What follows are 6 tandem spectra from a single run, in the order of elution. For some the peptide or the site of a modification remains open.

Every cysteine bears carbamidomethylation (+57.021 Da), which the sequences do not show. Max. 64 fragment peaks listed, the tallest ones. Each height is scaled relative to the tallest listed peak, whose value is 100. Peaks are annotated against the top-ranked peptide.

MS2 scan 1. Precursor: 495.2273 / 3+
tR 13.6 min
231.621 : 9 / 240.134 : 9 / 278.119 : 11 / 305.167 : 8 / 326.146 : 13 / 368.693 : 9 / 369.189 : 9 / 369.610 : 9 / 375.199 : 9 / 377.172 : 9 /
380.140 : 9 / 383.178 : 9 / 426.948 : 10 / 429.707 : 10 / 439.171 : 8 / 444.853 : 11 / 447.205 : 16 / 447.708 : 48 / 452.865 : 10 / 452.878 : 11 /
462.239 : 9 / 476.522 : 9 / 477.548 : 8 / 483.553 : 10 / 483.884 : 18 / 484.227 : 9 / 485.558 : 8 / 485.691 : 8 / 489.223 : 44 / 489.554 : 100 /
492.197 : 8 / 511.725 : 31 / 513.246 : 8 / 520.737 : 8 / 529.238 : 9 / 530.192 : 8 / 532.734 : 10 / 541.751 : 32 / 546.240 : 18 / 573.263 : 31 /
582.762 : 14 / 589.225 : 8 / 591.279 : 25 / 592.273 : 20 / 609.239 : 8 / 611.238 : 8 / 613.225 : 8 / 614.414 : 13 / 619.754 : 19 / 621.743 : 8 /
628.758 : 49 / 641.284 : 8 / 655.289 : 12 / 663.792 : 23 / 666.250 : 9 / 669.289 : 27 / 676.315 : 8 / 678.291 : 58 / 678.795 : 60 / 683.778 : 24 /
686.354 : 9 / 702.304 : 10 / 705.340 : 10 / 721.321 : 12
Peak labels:
| m/z | ion |
|---|---|
| 375.199 | y3+ |
| 462.239 | y4+ |
| 231.621 | y4++ |
| 591.279 | y5+ |
| 628.758 | y10++ |
| 678.291 | y11++ |
| 326.146 | b5++ |
| 447.205 | b7++ |
| 511.725 | b8++ |
| 655.289 | b11++ |
| 573.263 | y5-H2O+ |
| 702.304 | y6-H2O+ |
| 492.197 | y8-NH3++ |
| 619.754 | y10-H2O++ |
| 669.289 | y11-H2O++ |
| 546.240 | b9-H2O++ |
| 489.223 | precursor-H2O+++ |
| 489.554 | precursor-NH3+++ |
| 678.795 | y11++ isotope |
Plausible peptides: {"KVQQELEESAER and a calcium ion in place of two protons (+37.947 Da), position not fixed by the fragments": 0.90}

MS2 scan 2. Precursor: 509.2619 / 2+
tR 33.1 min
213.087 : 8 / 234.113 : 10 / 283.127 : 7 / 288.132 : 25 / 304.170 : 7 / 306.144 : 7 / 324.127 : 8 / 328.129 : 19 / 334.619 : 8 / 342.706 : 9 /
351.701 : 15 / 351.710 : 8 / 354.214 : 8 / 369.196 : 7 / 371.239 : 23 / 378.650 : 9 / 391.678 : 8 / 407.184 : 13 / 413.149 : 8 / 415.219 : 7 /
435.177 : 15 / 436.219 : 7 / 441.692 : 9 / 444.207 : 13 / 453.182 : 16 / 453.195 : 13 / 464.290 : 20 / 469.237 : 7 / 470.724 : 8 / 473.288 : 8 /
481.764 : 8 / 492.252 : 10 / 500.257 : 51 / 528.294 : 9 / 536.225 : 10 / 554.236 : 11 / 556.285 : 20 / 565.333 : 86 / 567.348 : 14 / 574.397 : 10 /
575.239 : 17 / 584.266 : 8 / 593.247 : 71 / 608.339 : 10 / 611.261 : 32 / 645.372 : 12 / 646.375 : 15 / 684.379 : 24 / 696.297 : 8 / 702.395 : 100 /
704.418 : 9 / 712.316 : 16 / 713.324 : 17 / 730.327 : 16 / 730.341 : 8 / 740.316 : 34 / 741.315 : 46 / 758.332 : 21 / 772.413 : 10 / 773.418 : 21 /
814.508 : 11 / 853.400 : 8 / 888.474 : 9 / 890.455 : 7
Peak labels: -
Plausible peptides: unknown

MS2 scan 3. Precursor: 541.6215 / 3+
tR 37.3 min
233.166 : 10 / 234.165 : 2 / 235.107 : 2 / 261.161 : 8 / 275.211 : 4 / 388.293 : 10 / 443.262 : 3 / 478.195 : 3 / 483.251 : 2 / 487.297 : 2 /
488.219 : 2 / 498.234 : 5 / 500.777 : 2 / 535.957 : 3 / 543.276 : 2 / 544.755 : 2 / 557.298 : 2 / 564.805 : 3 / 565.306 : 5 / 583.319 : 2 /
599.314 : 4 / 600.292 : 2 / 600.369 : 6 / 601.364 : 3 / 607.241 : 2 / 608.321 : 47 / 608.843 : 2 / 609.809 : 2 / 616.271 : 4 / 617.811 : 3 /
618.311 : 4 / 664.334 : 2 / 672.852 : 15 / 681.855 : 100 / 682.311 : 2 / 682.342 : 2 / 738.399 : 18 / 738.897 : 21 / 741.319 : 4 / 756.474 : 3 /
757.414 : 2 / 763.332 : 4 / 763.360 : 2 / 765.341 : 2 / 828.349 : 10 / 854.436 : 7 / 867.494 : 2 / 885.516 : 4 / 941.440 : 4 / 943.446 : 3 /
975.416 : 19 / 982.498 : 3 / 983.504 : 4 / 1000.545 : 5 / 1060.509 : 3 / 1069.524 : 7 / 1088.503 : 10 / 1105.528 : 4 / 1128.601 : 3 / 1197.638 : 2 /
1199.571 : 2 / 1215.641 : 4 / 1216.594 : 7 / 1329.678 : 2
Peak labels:
| m/z | ion |
|---|---|
| 275.211 | y2+ |
| 388.293 | y3+ |
| 600.369 | y5+ |
| 756.474 | y6+ |
| 885.516 | y7+ |
| 443.262 | y7++ |
| 1000.545 | y8+ |
| 500.777 | y8++ |
| 1128.601 | y9+ |
| 564.805 | y9++ |
| 1215.641 | y10+ |
| 608.321 | y10++ |
| 681.855 | y11++ |
| 738.399 | y12++ |
| 261.161 | b2+ |
| 599.314 | y10-H2O++ |
| 672.852 | y11-H2O++ |
| 233.166 | a2+ |
| 235.107 | int(FS) |
| 478.195 | int(FSQD) |
| 498.234 | int(DERP) |
| 738.897 | y12++ isotope |
Plausible peptides: {"FLFSQDERPDIKK": 0.99}
Mods: none
Monoisotopic mass: 1621.8464 Da
Peptide ends: one end was not made by the enzyme

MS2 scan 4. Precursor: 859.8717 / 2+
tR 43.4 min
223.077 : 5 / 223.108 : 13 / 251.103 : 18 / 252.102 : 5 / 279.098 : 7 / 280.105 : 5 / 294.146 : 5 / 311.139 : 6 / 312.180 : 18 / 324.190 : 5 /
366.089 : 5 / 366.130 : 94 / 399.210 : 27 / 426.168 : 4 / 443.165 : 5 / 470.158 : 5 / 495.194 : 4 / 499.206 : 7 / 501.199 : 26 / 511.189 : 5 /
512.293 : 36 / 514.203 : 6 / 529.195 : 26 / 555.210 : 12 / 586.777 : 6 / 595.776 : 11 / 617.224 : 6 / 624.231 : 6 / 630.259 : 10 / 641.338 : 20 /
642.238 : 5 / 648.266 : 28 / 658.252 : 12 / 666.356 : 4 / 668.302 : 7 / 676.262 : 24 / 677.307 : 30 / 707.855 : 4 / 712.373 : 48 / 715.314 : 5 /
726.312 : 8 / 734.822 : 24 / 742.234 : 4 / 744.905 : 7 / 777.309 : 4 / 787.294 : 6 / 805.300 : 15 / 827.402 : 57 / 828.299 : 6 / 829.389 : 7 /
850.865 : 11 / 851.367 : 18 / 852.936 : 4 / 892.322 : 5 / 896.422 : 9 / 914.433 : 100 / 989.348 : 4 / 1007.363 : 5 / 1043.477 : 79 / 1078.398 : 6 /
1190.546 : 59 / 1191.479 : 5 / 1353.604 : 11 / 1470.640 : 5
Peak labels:
| m/z | ion |
|---|---|
| 312.180 | y2+ |
| 399.210 | y3+ |
| 512.293 | y4+ |
| 641.338 | y5+ |
| 712.373 | y6+ |
| 827.402 | y7+ |
| 914.433 | y8+ |
| 1043.477 | y9+ |
| 1190.546 | y10+ |
| 595.776 | y10++ |
| 1353.604 | y11+ |
| 677.307 | y11++ |
| 734.822 | y12++ |
| 251.103 | b2+ |
| 366.130 | b3+ |
| 529.195 | b4+ |
| 676.262 | b5+ |
| 805.300 | b6+ |
| 1007.363 | b8+ |
| 1078.398 | b9+ |
| 896.422 | y8-H2O+ |
| 668.302 | y11-H2O++ |
| 726.312 | y12-NH3++ |
| 658.252 | b5-H2O+ |
| 787.294 | b6-H2O+ |
| 989.348 | b8-H2O+ |
| 223.108 | a2+ |
| 501.199 | a4+ |
| 648.266 | a5+ |
| 777.309 | a6+ |
| 850.865 | precursor-H2O++ |
| 279.098 | int(YN[Deamidated]) |
| 311.139 | int(YF) |
| 426.168 | int(N[Deamidated]YF) |
| 555.210 | int(N[Deamidated]YFE) |
| 851.367 | precursor-H2O++ isotope |
Plausible peptides: {"SYN[Deamidated]YFESDAELSHR": 0.99}
Mods: deamidation on N3
Monoisotopic mass: 1717.7220 Da

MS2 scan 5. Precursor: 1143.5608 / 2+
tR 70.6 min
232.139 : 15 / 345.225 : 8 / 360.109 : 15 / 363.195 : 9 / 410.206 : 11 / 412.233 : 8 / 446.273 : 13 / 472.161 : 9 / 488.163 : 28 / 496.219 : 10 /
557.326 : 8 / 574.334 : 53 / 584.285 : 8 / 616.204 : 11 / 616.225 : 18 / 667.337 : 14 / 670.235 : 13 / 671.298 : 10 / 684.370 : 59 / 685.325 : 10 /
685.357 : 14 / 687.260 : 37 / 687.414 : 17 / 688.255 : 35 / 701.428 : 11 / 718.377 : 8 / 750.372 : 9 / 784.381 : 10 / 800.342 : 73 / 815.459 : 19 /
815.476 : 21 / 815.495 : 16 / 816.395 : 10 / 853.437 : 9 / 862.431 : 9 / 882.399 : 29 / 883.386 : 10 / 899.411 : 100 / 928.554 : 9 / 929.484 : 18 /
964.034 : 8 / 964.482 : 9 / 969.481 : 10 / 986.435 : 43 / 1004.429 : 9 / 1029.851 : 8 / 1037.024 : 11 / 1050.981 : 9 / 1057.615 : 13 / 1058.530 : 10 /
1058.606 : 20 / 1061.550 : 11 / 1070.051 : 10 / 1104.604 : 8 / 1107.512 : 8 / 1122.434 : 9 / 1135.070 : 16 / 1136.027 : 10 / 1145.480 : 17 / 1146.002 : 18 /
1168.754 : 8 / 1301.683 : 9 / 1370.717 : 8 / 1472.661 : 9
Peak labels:
| m/z | ion |
|---|---|
| 684.370 | y6+ |
| 685.357 | b6+ |
| 816.395 | b7+ |
| 929.484 | b8+ |
| 899.411 | y17-H2O++ |
| 667.337 | b6-H2O+ |
Plausible peptides: {"LELNNTMLANDDGSLPVTPDR as its M+1 isotope": 0.40}

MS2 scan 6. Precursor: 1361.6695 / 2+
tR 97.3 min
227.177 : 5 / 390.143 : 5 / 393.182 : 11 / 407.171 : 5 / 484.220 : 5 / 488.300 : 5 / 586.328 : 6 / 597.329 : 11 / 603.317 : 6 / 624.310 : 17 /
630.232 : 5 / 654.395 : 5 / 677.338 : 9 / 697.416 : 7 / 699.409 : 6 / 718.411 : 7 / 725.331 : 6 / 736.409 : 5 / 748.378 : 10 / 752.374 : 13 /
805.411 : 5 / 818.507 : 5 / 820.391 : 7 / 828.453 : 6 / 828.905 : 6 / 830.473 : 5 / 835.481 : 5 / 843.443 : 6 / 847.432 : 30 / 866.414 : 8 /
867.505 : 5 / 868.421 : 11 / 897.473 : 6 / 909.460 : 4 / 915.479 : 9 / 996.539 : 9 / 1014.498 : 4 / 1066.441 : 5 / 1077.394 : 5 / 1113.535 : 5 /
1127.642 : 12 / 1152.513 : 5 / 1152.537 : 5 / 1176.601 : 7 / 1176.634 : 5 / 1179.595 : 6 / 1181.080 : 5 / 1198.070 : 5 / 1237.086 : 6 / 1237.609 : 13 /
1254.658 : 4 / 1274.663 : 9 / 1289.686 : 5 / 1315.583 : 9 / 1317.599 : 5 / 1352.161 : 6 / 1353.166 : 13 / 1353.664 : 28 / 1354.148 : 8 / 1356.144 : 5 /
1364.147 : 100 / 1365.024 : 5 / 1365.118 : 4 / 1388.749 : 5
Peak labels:
| m/z | ion |
|---|---|
| 677.338 | y5+ |
| 748.378 | y6+ |
| 1152.537 | y10+ |
| 1315.583 | y11+ |
| 1179.595 | b10+ |
| 1274.663 | b11-H2O+ |
| 1352.161 | precursor-NH3++ |
Plausible peptides: {"TFPYLLVEESIIYSDTTAQWSTR as its M+2 isotope": 0.60}

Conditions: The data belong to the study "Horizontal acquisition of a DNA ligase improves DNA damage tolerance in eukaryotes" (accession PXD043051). Sample: Adineta vaga. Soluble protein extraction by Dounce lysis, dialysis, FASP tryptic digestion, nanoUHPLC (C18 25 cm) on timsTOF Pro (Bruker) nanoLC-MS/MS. Cleavage enzyme: trypsin. Mass spectrometer used: timsTOF Pro.